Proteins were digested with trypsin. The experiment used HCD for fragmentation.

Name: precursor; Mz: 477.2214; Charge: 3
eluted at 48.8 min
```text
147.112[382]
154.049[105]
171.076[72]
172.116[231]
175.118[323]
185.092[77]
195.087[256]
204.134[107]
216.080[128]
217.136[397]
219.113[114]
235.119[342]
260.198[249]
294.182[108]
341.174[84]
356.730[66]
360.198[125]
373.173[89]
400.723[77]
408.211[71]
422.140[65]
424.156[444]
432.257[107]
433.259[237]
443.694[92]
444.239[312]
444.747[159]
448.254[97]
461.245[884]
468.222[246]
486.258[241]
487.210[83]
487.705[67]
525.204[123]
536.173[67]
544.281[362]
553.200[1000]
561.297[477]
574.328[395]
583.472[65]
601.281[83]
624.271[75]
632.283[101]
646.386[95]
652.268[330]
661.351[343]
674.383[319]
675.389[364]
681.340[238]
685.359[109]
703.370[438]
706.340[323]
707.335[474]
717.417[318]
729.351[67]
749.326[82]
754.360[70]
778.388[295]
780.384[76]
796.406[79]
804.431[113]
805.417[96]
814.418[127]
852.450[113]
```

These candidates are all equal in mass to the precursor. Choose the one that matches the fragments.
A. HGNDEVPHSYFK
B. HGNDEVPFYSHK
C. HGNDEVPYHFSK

Option A.

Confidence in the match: high, 99%
Matched peaks: y1 at 147.112, y2 at 294.182, y4 at 544.281, y5 at 681.340, y5(2+) at 341.174, y6 at 778.388, b2 at 195.087, b4 at 424.156, b5 at 553.200, b6 at 652.268, b7 at 749.326, b8(2+) at 443.694, b9(2+) at 487.210, b5-17 at 536.173, a5 at 525.204, a6 at 624.271, internal-PHSYF at 632.283